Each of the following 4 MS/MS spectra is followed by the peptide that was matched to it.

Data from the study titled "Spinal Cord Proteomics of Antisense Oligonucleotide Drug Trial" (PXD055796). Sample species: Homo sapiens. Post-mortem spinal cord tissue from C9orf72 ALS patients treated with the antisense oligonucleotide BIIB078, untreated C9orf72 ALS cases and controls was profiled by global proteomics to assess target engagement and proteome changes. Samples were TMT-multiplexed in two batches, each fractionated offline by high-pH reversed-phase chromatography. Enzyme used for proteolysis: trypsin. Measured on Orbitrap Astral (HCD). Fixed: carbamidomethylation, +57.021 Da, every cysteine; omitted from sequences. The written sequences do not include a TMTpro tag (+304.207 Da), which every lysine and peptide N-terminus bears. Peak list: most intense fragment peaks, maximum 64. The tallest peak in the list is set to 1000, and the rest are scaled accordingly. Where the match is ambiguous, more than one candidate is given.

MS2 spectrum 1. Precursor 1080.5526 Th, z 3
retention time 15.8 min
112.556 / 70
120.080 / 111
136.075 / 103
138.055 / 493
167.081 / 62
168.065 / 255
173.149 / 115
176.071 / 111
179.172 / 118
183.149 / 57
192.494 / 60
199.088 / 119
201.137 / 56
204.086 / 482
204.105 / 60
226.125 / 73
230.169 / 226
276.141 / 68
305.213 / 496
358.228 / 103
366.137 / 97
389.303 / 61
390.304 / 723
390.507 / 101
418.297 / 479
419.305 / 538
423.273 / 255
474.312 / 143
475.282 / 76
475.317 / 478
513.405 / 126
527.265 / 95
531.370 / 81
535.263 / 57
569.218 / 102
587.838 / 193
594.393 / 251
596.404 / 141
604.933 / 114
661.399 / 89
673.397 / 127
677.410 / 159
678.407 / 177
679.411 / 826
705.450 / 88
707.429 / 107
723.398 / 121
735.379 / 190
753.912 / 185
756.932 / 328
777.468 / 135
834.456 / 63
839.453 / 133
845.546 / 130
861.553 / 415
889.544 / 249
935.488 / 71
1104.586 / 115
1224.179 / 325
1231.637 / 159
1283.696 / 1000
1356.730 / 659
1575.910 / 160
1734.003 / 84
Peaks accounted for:
535.26: y4
735.38: y6
834.46: y7
935.49: y8
475.32: b2
845.55: b6
138.06: ox HexNAc fragment
168.07: ox HexNAc-2H2O
204.09: ox HexNAc
366.14: ox HexHexNAc
1283.70: Y1++
1356.73: Y1+Fuc++
305.21: cleaved tag
Matches:
#1 GIASVLQELN(HexNAc2Hex2Fuc1)VTVVTSLCR (90%)
Formula: C130[13C]7H236N28[15N]2O56S
Mass error: -2.4 ppm
Order not shown by the fragments: G1-I2, A3-L6, Q7-V11, V14-T15, S16-R19

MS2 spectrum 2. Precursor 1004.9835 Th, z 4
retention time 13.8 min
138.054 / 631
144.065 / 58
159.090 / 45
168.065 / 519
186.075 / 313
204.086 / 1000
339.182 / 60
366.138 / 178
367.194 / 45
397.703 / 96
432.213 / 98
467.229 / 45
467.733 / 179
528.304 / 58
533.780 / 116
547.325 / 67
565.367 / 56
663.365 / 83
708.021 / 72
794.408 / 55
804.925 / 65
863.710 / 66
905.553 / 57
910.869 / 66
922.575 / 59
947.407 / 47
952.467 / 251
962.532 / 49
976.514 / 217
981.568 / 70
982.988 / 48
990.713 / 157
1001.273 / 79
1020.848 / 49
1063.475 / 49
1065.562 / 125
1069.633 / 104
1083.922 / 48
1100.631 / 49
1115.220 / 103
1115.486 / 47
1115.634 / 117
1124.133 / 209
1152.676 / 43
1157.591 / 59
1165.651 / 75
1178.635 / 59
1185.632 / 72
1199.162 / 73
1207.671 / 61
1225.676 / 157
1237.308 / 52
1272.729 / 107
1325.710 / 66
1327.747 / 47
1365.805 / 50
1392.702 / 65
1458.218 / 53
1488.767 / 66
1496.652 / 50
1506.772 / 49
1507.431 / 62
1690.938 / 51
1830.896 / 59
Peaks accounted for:
565.37: y2
922.58: y5
1069.63: y6
794.41: b4
952.47: b6
1065.56: b7
1178.64: b8
1325.71: b9
905.55: y5-NH3
138.05: ox HexNAc fragment
144.07: ox HexNAc fragment
168.07: ox HexNAc-2H2O
186.08: ox HexNAc-H2O
204.09: ox HexNAc
366.14: ox HexHexNAc
1124.13: Y0++
1225.68: Y1++
Matches:
#1 MTQESALIFPFLNK plus an N-glycan near 1769 Da; its composition is open, taking the precursor as the M+1 isotope peak (90%)

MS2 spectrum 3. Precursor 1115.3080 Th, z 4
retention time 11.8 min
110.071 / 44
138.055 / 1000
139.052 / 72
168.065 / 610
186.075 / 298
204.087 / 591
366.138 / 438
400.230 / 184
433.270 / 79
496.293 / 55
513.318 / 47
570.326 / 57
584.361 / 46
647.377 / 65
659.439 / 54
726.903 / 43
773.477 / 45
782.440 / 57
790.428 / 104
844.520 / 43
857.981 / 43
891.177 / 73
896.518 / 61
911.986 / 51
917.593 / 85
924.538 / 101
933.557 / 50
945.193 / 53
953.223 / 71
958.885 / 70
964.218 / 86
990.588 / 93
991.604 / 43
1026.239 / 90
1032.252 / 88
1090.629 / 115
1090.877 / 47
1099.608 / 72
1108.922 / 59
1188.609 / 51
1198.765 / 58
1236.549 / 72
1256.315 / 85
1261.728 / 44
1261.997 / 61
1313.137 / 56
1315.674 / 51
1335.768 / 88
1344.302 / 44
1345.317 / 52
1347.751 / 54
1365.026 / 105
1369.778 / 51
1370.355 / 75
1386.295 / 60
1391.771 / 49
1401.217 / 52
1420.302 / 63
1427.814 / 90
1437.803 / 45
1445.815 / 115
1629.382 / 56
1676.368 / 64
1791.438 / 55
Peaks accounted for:
400.23: y4
513.32: y5
933.56: y9
990.59: y10
1261.73: y13
433.27: b1
659.44: b3
773.48: b4
844.52: b5
1198.77: b8
496.29: y5-NH3
138.06: ox HexNAc fragment
168.07: ox HexNAc-2H2O
186.08: ox HexNAc-H2O
204.09: ox HexNAc
366.14: ox HexHexNAc
896.52: Y0+++
964.22: Y1+++
1344.30: Y0++
1445.82: Y1++
110.07: Imm-H
Matches:
#1 QLINALQINNTAVGHALVLPAGR carrying about 1769 Da of N-glycan of unsettled composition, taking the precursor as the M+2 isotope peak (90%)

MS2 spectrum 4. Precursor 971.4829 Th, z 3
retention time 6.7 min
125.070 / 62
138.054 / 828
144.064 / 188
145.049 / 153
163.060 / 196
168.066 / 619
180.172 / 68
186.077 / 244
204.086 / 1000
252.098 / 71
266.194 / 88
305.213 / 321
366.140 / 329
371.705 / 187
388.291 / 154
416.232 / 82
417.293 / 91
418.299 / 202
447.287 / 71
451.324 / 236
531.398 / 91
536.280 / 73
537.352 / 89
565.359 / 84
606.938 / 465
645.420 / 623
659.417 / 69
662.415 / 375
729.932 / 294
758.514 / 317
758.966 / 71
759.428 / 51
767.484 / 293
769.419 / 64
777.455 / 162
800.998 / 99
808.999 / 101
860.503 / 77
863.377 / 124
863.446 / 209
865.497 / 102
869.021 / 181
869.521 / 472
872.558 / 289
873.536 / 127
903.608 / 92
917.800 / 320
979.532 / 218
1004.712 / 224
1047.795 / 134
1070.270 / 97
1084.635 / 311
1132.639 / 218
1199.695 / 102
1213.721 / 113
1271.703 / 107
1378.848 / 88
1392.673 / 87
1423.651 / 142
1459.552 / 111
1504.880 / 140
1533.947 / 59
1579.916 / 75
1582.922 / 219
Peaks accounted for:
451.32: y1
565.36: y2
662.42: y3
418.30: b1
645.42: b3
758.51: b4
872.56: b5
759.43: y4-NH3
138.05: ox HexNAc fragment
144.06: ox HexNAc fragment
168.07: ox HexNAc-2H2O
186.08: ox HexNAc-H2O
204.09: ox HexNAc
366.14: ox HexHexNAc
767.48: Y0++
869.02: Y1++
1533.95: Y0
305.21: cleaved tag
Matches:
#1 LLNINPN(HexNAc2Hex6)K (90%)
Formula: C109[13C]14H208N16[15N]4O58
Mass error: -0.8 ppm
Order not shown by the fragments: L2-N3